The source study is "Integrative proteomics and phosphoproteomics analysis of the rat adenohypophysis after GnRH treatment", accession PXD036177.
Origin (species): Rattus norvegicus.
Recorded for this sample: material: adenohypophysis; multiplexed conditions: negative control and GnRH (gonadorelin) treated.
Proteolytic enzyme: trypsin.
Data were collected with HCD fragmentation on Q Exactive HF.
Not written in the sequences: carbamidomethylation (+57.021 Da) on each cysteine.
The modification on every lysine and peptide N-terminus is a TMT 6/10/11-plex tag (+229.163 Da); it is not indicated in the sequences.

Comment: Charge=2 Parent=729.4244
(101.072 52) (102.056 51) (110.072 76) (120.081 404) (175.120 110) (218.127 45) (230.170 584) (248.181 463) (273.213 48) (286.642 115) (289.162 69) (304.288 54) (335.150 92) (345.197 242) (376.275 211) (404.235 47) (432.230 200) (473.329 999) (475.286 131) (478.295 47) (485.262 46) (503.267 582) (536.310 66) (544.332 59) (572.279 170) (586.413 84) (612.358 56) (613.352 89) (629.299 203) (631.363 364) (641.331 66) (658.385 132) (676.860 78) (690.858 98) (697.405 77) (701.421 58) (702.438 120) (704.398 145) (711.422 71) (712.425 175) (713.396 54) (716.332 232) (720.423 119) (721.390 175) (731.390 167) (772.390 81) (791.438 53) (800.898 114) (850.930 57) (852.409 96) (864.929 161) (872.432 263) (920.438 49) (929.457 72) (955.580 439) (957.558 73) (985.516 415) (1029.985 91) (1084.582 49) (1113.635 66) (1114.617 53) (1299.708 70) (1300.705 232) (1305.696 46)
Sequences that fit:
1. DSAPGSGALPK (prob. 99%)
Modified residues: only the fixed ones; Molecular formula: C58[13C]8H110N14[15N]2O20; Theoretical neutral mass: 1456.8291 Da; Precursor mass error: +3.5 ppm; Bonds covered: 6 of 10; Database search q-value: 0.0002; Source protein: Splicing factor, arginine/serine-rich 19 (Scaf1, Q63624); Location: 751-761; Species: Rattus norvegicus; Measured neutral mass: 1456.834 Da
Peak annotations: 376.275 y1 | 473.329 y2 | 586.413 y3 | 955.580 y8 | 478.295 y8²⁺ | 345.197 b1 | 432.230 b2 | 503.267 b3 | 872.432 b8 | 985.516 b9 | 404.235 a2 | 720.423 prec-H2O²⁺ | 230.170 tag ion